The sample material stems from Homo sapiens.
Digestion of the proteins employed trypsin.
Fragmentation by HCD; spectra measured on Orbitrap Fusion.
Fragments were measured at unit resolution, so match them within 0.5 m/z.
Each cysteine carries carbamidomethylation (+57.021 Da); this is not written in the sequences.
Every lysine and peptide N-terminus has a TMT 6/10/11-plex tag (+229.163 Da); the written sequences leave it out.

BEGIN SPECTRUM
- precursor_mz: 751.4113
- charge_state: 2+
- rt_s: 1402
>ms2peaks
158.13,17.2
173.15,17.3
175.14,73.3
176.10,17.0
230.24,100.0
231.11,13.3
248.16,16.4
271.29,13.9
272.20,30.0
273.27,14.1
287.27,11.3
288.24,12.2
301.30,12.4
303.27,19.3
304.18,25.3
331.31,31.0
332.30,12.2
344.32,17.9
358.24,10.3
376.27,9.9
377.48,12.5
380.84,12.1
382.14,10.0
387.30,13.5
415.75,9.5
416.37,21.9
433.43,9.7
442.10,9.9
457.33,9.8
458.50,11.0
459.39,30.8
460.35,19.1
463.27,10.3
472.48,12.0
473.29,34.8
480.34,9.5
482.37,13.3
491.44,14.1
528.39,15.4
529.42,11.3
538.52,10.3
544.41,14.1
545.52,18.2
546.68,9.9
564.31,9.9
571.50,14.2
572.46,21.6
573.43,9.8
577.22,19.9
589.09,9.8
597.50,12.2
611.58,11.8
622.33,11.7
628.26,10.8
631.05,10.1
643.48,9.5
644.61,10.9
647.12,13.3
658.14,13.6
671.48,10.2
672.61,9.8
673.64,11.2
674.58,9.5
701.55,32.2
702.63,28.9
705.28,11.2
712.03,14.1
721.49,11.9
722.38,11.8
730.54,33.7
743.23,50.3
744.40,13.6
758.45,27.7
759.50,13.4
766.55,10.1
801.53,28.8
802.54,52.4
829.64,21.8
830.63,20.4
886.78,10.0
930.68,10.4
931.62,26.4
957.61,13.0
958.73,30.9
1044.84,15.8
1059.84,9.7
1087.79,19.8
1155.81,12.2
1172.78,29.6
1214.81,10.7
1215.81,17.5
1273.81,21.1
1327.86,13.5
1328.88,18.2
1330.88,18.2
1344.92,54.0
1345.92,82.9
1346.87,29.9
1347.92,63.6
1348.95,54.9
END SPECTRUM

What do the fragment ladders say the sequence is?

Precursor m/z = 751.4113, charge = 2+, neutral mass = 1500.808 Da.

y series (read from the C-terminus; start 19.018, water plus a proton):
y1 175.14: +156.12 = R
y2 288.24: +113.10 = L/I
y3 416.37: +128.13 = Q
y4 545.52: +129.15 = E
y? 801.53: +256.01 = a mass that would fit Q + Q
y? 930.68: +129.15 = E
What is left from the last y ion to MH+: 571.14 = a gap (could be R + W, after taking off the terminal +229.16, in either order)

For the b series, read from the N-terminus and start from a proton (1.007):
b1 331.31: +330.30 = T with the terminal +229.16
b2 459.39: +128.08 = Q
b3 572.46: +113.07 = L/I
b4 701.55: +129.09 = E
b5 758.45: +56.90 = G
b6 829.64: +71.19 = A
b7 957.61: +127.97 = Q
b9 1214.81: +257.20 = a gap (could be A + W, or C(+57.02) + P, or E + Q, or R + T, in either order)
b10 1327.86: +113.05 = L/I
Gap from the last b ion to MH+ - H2O: 155.94 = R

The matching sequence is TQLEGAQEQIR, which has a calculated mass of 1500.810 Da. The ladders do not distinguish L from I.

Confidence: 99%
Labelled peaks:
m/z 175.14: y1
m/z 271.29: y2-NH3
m/z 288.24: y2
m/z 303.27: a1
m/z 331.31: b1
m/z 416.37: y3
m/z 459.39: b2
m/z 528.39: y4-NH3
m/z 544.41: a3
m/z 545.52: y4
m/z 572.46: b3
m/z 573.43: b3 isotope
m/z 701.55: b4
m/z 758.45: b5
m/z 759.50: b5 isotope
m/z 801.53: y7
m/z 829.64: b6
m/z 930.68: y8
m/z 957.61: b7
m/z 1214.81: b9
m/z 1327.86: b10